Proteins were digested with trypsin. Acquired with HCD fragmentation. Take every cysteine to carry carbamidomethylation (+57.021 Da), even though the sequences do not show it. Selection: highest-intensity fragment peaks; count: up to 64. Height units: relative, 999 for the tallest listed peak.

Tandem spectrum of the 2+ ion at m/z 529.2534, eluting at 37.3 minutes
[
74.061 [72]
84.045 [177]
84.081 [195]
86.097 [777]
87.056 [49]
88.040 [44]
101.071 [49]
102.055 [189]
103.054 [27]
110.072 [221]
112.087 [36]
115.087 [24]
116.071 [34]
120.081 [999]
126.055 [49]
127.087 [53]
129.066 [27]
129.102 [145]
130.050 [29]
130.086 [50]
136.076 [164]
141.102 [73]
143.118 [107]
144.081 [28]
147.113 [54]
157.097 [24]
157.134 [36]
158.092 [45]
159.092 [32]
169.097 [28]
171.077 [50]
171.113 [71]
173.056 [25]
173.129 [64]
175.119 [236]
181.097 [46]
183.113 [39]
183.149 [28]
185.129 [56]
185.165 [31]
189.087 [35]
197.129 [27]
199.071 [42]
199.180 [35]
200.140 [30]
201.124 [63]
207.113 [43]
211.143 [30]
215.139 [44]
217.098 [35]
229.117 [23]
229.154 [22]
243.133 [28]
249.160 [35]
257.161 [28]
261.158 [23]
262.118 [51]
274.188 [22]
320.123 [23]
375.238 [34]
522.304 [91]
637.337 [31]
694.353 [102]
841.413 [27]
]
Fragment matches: y1 = 175.12, y2 = 274.19, y3 = 375.24, y4 = 522.30, y5 = 637.34, y6 = 694.35, y1-NH3 = 158.09, y2-NH3 = 257.16, b2-H2O = 199.07, a1 = 102.06, a2 = 189.09, int(FGD) = 320.12, imm. T = 74.06, imm. E-H2O = 84.05, imm. D = 88.04, imm. R-NH3 = 112.09, imm. F = 120.08
Peptide: ESFGDFTVR
Chance of being right: 0.99
Lower-ranked matches: none in contention
Mods: none | Chemical formula: C47H68N12O16 | Calculated monoisotopic mass: 1056.4876 Da | Precursor mass error: +4.4 ppm | Share of listed intensity explained: 41% | Cleavages seen: 6 of 8 | Residues the ladder does not order: E1-F3